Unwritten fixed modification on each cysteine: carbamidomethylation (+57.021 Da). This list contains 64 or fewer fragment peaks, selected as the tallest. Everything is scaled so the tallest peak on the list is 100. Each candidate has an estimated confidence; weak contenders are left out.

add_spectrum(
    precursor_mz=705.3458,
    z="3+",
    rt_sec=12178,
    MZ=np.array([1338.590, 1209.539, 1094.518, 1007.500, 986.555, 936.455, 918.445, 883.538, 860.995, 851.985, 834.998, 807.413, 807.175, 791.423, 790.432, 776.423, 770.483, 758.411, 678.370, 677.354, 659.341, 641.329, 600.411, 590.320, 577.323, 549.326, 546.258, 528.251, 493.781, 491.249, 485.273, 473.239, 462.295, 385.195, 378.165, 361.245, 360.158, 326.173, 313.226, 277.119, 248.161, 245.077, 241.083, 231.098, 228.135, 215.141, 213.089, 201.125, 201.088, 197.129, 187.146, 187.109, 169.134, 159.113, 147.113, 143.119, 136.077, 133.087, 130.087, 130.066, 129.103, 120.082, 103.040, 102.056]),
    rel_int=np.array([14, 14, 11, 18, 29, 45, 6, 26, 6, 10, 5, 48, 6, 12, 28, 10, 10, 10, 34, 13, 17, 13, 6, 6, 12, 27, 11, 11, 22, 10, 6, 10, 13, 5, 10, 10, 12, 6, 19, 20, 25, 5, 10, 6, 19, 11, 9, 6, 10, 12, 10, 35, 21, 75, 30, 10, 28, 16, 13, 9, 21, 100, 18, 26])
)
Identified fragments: {"imm. E": 102.056, "imm. F": 120.082, "y1-H2O": 129.103, "y1-NH3": 130.087, "y1": 147.113, "a2": 159.113, "b2": 187.109, "int TL-CO": 187.146, "int TL-H2O": 197.129, "int AE": 201.088, "int ET-H2O": 213.089, "int TL": 215.141, "int ET": 231.098, "int ED": 245.077, "y2": 248.161, "int FE": 277.119, "int FET-H2O": 360.158, "y3": 361.245, "int FET": 378.165, "y4": 462.295, "int FETL": 491.249, "b5-H2O": 546.258, "y5": 549.326, "b6-H2O": 659.341, "b6": 677.354, "y6": 678.370, "b7-H2O": 758.411, "b7": 776.423, "y7": 807.413, "y8-H2O": 918.445, "y8": 936.455, "y9": 1007.500, "y10": 1094.518, "y12": 1338.590}
Candidate peptides:
#1 SVFETLVEDSAEEESTLTK (confidence 0.99)
Mods: none
Calculated mass: 2112.9950 Da
Protein's organism: Homo sapiens
Residues whose order the peaks leave open: S1-V2, F3-L6, E8-D9

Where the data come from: Sample source (organism): Homo sapiens. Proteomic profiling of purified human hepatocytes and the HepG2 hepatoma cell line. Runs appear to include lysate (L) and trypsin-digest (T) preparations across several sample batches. Recorded for this sample: method: Q Exactive, LC-MS/MS. Fragmented using HCD.